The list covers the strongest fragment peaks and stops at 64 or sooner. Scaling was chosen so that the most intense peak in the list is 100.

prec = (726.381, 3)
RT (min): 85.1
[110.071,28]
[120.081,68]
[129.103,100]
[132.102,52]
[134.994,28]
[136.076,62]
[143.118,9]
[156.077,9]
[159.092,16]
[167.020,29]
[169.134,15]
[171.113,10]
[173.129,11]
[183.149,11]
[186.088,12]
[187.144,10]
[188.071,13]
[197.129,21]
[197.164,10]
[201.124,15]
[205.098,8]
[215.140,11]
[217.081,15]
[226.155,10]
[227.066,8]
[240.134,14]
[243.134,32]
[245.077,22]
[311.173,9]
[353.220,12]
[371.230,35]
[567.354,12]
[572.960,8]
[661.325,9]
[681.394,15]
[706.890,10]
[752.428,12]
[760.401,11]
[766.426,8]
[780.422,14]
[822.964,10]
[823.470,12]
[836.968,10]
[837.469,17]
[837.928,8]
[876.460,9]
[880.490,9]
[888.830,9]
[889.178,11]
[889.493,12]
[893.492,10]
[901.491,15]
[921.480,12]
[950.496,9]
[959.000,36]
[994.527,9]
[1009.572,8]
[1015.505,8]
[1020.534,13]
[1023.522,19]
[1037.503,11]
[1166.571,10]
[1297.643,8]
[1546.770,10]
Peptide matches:
1. KELPVNAQNYVRFIEDEL (very strong, 99%)
Modified residues: none; Chemical formula: C98H153N25O31; Monoisotopic mass: 2176.1164 Da; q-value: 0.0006; From protein: Adenylosuccinate synthetase isozyme 2 (ADSS2, P30520); Species: Homo sapiens; Measured neutral mass: 2176.121 Da; Order not shown by the fragments: K1-L3, P4-V5
Assigned peaks:
120.081: imm(F)
132.102: y1
136.076: imm(Y)
169.134: internal PV-CO
186.088: internal NA
197.129: internal PV
217.081: internal ED-CO
227.066: internal ED-H2O
240.134: b2-H2O
243.134: y2-H2O
245.077: internal ED
311.173: internal PVN
353.220: b3-H2O
371.230: b3
567.354: b5
681.394: b6
706.890: b12²⁺
752.428: b7
780.422: b13²⁺
836.968: b14²⁺
837.469: b14²⁺ 13C
880.490: b8
901.491: b15²⁺
921.480: y7
950.496: b16-NH3²⁺
959.000: b16²⁺
994.527: b9
1020.534: y8
1023.522: b17²⁺
1166.571: y9-NH3
1297.643: y10

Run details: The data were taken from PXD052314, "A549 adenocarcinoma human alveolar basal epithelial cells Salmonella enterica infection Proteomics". The study's record names Escherichia coli and Homo sapiens. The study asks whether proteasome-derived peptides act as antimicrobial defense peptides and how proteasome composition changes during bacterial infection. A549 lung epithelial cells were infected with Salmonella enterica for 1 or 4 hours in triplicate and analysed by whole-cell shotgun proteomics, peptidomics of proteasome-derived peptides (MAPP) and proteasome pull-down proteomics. Conditions of this sample: strain: A549; material: cells. The peptides were analyzed without enzymatic digestion. Instrument: Orbitrap Exploris 480; fragmentation: HCD.